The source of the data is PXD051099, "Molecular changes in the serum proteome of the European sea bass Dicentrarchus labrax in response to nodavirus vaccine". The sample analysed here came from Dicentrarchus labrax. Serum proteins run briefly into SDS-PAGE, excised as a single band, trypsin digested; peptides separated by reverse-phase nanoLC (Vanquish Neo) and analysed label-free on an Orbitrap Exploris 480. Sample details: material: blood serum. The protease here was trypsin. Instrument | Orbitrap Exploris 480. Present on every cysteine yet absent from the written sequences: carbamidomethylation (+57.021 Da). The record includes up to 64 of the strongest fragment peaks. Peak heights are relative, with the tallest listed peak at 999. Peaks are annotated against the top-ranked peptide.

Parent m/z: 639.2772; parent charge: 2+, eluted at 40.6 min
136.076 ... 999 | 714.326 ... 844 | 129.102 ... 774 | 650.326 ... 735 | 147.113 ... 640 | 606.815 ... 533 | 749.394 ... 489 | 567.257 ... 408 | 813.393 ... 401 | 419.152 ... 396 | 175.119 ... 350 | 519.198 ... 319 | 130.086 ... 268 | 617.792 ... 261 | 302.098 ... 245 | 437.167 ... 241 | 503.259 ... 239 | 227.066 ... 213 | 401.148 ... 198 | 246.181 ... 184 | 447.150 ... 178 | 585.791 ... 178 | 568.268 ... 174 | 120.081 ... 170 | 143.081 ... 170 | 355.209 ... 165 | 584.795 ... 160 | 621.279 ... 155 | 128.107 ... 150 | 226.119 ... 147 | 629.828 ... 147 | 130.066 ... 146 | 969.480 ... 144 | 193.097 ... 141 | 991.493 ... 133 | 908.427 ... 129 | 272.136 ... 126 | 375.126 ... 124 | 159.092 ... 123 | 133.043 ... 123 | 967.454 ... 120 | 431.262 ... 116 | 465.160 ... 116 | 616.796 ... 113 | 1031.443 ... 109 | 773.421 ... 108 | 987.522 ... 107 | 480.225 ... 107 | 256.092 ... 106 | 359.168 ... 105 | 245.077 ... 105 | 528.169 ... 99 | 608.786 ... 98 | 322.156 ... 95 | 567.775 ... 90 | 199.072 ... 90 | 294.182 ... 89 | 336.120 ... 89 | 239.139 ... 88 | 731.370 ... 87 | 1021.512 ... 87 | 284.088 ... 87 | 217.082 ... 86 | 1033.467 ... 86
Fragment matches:
ion	m/z
F immonium	120.081
Y immonium	136.076
y1+	175.119
a2+	217.082
b2-H2O+	227.066
b2+	245.077
b3-H2O+	284.088
b3+	302.098
y2+	322.156
internal-DGY	336.120
a4+	437.167
b4-H2O+	447.150
b4+	465.160
y4+	480.225
y5-CH4SO+	503.259
y5+	567.257
y6-CH4SO+	650.326
y6+	714.326
y7-CH4SO+	749.394
y7+	813.393
y9-CH4SO+	969.480
y9+	1033.467
Sequence: EDGYVFSSAM[+15.9949]R [confident, 99%]
Mods: oxidation on M10
Molecular formula: C54H80N14O20S
Calculated mass: 1276.5394 Da
Share of listed intensity explained: 46%
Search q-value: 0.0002
Protein: Complement C3 (LOC127354389, A0A8C4HN87)
Protein positions: 1104-1114
Taxon: Dicentrarchus labrax
Precursor neutral mass: 1276.540 Da
Stretches of unproven order: E1-D2, S8-A9